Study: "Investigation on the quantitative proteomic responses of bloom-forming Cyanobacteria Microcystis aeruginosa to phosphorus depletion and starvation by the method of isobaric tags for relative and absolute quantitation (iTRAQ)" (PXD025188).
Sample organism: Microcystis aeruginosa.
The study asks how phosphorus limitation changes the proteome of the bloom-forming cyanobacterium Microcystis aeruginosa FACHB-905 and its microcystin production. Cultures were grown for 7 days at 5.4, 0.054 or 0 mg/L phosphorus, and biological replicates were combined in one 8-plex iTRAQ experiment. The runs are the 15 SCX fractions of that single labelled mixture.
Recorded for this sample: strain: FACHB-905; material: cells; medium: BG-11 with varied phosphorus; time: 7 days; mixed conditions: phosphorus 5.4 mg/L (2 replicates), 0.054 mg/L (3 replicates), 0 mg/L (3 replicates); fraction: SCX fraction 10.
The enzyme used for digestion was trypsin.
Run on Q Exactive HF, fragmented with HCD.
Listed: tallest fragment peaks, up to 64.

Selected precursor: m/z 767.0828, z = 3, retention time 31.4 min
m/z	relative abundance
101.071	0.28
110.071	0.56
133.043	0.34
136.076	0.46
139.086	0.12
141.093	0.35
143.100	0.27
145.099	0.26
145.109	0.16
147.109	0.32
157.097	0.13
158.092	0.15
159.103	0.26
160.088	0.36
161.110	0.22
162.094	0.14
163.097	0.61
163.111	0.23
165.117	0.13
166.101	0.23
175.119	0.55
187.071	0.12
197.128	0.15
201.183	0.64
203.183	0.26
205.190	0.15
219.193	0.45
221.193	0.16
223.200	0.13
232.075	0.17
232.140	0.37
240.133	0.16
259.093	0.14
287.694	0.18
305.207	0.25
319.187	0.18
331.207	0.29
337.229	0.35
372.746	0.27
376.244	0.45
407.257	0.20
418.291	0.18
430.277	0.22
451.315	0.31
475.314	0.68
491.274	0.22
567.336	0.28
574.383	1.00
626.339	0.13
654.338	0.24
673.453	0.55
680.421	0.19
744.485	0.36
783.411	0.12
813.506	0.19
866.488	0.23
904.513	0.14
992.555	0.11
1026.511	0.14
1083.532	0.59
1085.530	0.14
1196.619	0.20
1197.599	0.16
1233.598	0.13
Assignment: (itraq8)-AVVVAC(cam)AQLGC(cam)GEIHVVGR - 99%
Calculated monoisotopic mass: 2298.2243 Da
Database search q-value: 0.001
Protein: Shikimate dehydrogenase (NADP(+)) (aroE, B0JPM6)
Neutral mass: 2298.227 Da
Order not fixed by the main ion series: A7-Q8, G12-E13
Fragment annotation:
574.38  b3
475.31  b2
1083.53  y10
110.07  imm. H
673.45  b4
175.12  y1
376.24  b1
232.14  y2
744.49  b5
133.04  imm. C(cam)
331.21  y3
567.34  y5
101.07  imm. Q
654.34  y12-NH3 2+
866.49  y8
430.28  y4
1196.62  y11
680.42  y6
232.08  internal AC(cam)
158.09  y1-NH3
1026.51  y9
904.51  b6
157.10  internal VG
187.07  internal GE